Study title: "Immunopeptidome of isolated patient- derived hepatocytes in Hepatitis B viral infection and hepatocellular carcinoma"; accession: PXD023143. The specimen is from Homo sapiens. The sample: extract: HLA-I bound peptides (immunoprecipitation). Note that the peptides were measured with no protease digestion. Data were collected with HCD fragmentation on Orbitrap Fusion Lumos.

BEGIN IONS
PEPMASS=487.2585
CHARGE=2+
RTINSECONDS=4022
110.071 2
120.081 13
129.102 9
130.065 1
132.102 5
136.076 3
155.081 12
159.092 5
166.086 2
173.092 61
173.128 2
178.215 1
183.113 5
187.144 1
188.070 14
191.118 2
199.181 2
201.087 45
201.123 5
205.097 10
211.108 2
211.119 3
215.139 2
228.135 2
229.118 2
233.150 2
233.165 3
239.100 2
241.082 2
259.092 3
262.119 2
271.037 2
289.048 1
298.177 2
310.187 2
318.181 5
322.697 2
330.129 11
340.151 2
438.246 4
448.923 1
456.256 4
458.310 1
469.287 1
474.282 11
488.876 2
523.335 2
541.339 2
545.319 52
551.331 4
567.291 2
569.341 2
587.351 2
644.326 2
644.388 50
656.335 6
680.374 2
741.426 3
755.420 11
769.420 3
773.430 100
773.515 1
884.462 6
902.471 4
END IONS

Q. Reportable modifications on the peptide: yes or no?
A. The answer is no.

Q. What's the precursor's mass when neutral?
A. 972.502 Da, where the mass equals 2 times (m/z − 1.00728).

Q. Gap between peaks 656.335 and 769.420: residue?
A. Peak-to-peak difference 113.085; matches leucine or isoleucine (L/I), residue mass 113.084.

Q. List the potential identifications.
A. AEEVARLW, probability 0.99

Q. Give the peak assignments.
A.
imm. W: 159.092
a2+: 173.092
b2+: 201.087
int. EV-CO: 201.123
y1+: 205.097
int. EV-H2O: 211.108
int. EV: 229.118
int. EE-H2O: 241.082
int. EE: 259.092
y2+: 318.181
y5++: 322.697
b3+: 330.129
int. EVAR: 456.256
y3+: 474.282
y4+: 545.319
y5+: 644.388
b6+: 656.335
a7+: 741.426
y6-H2O+: 755.420
b7+: 769.420
y6+: 773.430
y7-H2O+: 884.462
y7+: 902.471

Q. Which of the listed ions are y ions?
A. y1, y2, y3, y4, y5, y6 and y7.

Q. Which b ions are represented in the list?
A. b2, b3, b6 and b7.

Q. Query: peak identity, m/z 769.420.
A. Ion: b7+. m/z: 769.420. Corresponds to the first 7 residues (AEEVARL), charge 1+.